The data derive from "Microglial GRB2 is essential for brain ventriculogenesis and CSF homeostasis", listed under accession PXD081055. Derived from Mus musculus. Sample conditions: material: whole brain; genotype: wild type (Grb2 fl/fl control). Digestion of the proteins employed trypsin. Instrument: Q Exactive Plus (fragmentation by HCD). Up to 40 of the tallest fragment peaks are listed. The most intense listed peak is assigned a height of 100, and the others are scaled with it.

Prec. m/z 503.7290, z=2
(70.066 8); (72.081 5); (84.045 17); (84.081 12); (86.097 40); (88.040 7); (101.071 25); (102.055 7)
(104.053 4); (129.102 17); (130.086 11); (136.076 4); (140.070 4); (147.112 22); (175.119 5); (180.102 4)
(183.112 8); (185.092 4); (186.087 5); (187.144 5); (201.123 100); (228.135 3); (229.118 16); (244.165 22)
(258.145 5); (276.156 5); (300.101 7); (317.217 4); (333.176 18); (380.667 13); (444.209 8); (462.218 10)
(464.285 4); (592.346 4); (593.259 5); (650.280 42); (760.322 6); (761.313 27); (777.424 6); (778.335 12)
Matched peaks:
  84.045 immonium E-18
  84.081 immonium K-17
  86.097 immonium L/I
  88.040 a1
  101.071 immonium Q
  102.055 immonium E
  104.053 immonium M
  129.102 y1-18
  130.086 y1-17
  147.112 y1
  186.087 int. QG
  201.123 a2
  229.118 b2
  258.145 y2-18
  276.156 y2
  333.176 y3
  380.667 y7-18^2+
  444.209 y4-18
  462.218 y4
  593.259 y5
  650.280 y6
  760.322 y7-18
  761.313 y7-17
  778.335 y7
Potential peptides:
#1 DLQGMEGEK (0.99)
Modified residues: none
Monoisotopic mass: 1005.4437 Da
Bonds covered: 7 of 8
Protein: Microtubule-associated protein 2 (Map2, P20357)
Protein's organism: Mus musculus
Neutral mass: 1005.443 Da
Order not fixed by the main ion series: D1-L2
Probable co-eluting peptide: ETGQQFAVK [z=2] - y3 317.217, y4 464.285, y5 592.346, y7 777.424